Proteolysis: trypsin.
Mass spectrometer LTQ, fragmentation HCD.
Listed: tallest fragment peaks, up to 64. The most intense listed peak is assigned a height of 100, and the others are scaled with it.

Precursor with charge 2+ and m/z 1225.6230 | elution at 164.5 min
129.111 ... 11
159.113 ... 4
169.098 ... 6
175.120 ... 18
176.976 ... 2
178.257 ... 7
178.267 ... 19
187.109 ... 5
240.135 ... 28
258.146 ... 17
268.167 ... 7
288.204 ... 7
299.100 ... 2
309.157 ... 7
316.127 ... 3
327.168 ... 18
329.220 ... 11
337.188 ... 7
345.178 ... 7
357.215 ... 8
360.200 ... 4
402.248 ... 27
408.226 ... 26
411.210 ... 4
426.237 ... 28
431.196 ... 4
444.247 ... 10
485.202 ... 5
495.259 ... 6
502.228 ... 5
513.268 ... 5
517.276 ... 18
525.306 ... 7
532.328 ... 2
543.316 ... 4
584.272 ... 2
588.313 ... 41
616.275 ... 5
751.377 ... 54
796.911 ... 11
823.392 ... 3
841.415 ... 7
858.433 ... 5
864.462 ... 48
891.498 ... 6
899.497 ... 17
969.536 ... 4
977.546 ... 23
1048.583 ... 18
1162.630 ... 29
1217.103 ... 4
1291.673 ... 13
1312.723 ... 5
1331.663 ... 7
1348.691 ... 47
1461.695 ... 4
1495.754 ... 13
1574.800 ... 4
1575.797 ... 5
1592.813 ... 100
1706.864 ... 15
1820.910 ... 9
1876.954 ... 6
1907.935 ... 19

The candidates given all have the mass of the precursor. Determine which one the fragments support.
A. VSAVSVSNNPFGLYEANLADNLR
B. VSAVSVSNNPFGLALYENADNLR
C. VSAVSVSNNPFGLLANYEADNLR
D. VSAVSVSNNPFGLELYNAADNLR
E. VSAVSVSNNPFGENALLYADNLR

E

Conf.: 99%
Assignments:
mz,ion
175.120,y1+
288.204,y2+
402.248,y3+
517.276,y4+
588.313,y5+
751.377,y6+
864.462,y7+
977.546,y8+
1048.583,y9+
1162.630,y10+
1291.673,y11+
1348.691,y12+
1495.754,y13+
1592.813,y14+
796.911,y14++
1706.864,y15+
1820.910,y16+
1907.935,y17+
187.109,b2+
258.146,b3+
357.215,b4+
444.247,b5+
543.316,b6+
858.433,b9+
1331.663,y12-NH3+
1574.800,y14-H2O+
1575.797,y14-NH3+
169.098,b2-H2O+
240.135,b3-H2O+
426.237,b5-H2O+
525.306,b6-H2O+
841.415,b9-NH3+
159.113,a2+
329.220,a4+
1217.103,prec-NH3++
316.127,int(SNN)
345.178,int(SAVS)
431.196,int(PFGE)
616.275,int(PFGENA)